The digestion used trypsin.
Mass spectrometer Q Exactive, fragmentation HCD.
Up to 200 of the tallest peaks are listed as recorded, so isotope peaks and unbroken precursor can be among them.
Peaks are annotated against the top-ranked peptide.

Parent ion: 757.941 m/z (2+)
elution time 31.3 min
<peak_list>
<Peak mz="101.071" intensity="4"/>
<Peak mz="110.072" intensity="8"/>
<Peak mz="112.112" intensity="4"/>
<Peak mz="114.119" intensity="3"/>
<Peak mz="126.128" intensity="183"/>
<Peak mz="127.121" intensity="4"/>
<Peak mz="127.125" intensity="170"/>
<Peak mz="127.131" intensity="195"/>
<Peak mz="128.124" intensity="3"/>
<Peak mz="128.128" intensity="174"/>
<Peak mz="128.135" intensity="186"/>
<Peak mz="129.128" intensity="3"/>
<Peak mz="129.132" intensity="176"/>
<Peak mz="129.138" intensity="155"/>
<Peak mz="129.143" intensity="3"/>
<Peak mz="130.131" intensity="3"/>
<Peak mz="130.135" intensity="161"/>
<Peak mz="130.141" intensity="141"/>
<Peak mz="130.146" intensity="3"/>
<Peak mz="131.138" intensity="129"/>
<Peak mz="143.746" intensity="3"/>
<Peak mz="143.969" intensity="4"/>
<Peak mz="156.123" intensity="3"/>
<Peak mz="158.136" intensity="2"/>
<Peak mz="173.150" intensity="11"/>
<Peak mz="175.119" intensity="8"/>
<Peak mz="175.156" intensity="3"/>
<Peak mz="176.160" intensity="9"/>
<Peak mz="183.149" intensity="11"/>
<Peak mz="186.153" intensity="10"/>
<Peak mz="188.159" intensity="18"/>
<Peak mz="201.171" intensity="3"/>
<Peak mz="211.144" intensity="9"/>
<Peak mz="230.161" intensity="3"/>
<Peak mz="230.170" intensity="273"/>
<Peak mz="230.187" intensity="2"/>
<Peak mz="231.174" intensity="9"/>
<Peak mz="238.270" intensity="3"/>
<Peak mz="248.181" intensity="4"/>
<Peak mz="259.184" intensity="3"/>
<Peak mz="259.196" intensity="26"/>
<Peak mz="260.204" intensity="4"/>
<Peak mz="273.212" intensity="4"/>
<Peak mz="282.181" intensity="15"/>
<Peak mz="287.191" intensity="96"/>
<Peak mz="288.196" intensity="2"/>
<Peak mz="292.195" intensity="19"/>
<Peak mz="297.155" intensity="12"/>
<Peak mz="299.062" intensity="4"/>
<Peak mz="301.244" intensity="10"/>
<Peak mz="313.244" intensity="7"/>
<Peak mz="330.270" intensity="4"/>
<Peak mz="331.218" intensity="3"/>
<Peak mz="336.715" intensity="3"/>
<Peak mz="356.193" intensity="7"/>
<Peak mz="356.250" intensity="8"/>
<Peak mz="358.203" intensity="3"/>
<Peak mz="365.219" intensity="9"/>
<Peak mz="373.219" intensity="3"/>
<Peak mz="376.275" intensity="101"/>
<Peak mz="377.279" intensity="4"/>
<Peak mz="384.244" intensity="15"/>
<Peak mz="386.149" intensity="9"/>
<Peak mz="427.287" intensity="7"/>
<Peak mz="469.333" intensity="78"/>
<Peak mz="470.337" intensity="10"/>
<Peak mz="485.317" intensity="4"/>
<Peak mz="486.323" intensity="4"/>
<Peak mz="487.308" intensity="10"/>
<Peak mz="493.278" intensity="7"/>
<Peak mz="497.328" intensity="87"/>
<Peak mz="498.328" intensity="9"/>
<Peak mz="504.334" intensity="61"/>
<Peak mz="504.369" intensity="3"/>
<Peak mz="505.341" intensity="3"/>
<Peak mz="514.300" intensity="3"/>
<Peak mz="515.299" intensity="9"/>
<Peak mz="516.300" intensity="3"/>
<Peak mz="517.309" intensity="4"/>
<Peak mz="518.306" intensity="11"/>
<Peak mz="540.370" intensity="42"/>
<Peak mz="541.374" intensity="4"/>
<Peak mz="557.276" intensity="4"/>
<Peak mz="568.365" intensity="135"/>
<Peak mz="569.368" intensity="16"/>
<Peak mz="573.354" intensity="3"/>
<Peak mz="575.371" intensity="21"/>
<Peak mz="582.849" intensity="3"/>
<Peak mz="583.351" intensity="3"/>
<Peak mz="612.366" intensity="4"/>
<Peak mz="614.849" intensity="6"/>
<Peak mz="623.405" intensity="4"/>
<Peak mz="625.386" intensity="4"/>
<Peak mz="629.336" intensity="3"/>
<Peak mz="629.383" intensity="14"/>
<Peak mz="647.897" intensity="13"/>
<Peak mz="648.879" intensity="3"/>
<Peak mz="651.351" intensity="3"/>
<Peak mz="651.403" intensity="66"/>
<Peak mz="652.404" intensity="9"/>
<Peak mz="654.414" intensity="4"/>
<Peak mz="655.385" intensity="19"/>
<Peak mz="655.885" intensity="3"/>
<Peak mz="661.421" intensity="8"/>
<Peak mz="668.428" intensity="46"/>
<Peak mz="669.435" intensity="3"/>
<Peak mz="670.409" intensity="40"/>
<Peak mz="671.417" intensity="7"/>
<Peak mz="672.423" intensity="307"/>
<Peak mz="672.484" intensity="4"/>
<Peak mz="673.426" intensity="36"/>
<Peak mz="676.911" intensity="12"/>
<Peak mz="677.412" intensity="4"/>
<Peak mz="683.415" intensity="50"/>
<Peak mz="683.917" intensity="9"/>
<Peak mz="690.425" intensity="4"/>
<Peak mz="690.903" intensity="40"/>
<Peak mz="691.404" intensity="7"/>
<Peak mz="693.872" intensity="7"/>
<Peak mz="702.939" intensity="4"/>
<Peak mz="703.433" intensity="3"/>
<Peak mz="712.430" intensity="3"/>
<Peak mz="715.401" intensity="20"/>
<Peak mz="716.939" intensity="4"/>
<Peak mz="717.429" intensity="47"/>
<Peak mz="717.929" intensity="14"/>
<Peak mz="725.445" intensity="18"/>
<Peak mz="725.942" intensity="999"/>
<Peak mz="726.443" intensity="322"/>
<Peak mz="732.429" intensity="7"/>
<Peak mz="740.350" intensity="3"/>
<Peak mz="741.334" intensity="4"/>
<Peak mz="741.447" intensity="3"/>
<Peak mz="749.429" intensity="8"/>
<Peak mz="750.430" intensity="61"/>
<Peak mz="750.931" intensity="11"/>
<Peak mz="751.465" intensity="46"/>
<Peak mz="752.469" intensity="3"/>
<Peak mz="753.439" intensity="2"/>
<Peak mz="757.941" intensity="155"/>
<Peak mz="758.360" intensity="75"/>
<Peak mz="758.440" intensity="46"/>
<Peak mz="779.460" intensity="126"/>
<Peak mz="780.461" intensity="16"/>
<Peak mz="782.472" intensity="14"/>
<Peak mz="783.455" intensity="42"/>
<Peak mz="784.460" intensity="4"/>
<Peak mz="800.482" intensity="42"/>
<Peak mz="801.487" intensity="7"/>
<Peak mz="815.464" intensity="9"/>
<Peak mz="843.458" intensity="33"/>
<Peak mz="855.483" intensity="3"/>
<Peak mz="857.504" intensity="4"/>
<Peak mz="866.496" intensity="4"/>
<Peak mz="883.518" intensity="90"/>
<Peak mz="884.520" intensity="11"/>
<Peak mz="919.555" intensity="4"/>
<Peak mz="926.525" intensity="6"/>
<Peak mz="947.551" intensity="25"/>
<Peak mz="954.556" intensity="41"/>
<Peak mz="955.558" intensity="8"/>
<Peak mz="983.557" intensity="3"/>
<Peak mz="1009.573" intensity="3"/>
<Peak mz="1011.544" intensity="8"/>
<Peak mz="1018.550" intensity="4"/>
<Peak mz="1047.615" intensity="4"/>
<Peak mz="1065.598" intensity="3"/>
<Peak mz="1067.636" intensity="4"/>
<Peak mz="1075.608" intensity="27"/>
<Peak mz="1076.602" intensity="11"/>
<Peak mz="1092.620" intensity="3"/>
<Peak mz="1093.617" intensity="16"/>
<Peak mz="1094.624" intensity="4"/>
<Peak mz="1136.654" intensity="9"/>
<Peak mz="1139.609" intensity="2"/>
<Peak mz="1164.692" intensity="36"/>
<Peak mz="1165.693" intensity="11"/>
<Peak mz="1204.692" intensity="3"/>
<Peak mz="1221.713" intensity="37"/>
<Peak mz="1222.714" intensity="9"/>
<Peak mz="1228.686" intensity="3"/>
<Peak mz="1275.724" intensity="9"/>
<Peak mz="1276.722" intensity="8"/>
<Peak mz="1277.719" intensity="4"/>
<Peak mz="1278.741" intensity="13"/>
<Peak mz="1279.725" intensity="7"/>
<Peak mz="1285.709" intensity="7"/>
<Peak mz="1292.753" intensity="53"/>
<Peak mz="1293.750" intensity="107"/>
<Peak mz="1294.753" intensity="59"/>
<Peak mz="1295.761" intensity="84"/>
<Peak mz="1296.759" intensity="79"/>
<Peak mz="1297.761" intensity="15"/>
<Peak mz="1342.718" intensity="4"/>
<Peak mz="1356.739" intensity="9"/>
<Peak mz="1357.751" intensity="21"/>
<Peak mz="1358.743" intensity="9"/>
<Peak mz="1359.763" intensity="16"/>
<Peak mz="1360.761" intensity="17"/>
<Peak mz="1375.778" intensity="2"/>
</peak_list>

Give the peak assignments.
mz,ion
725.942,parent-64^2
726.443,parent-64^2 isotope
672.423,y4
230.170,whole tag
127.131,reporter ion
128.135,reporter ion
126.128,reporter ion
129.132,reporter ion
128.128,reporter ion
127.125,reporter ion
130.135,reporter ion
129.138,reporter ion
757.941,parent^2
130.141,reporter ion
568.365,b4
131.138,reporter ion
779.460,b6-64
376.275,y1
287.191,b1
883.518,y6-64
497.328,b3
469.333,a3
651.403,b5-64
504.334,y2
758.440,parent^2 isotope
783.455,y5-17
540.370,a4
800.482,y5
954.556,y7-64
1164.692,y9-64
673.426,y4 isotope
843.458,b6
1075.608,b9-64
259.196,a1
947.551,b8-64
575.371,y3
715.401,b5
780.461,b6-64 isotope
569.368,b4 isotope
384.244,b2
282.181,int. PLA
297.155,int. QPA
884.520,y6-64 isotope
1076.602,b9-64 isotope
1165.693,y9-64 isotope
487.308,y2-17
470.337,a3 isotope
652.404,b5-64 isotope
231.174,whole tag isotope
815.464,a6
498.328,b3 isotope
955.558,y7-64 isotope
356.250,a2
749.429,parent-17^2
1011.544,b8
801.487,y5 isotope
614.849,y9^2
784.460,y5-17 isotope
1018.550,y7
486.323,y2-18
1067.636,y8-64
377.279,y1 isotope
557.276,int. PLAM[Oxidation]Q
101.071,imm(Q)
654.414,y4-18
541.374,a4 isotope
127.121,reporter ion
130.131,reporter ion
129.143,reporter ion
583.351,y9-64^2 isotope
129.128,reporter ion
582.849,y9-64^2
983.557,a8
505.341,y2 isotope
128.124,reporter ion
130.146,reporter ion
1228.686,y9
288.196,b1 isotope
1139.609,b9

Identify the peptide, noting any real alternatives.
[TMT6plex]-GPLAM[Oxidation]QPAQK[TMT6plex], 99%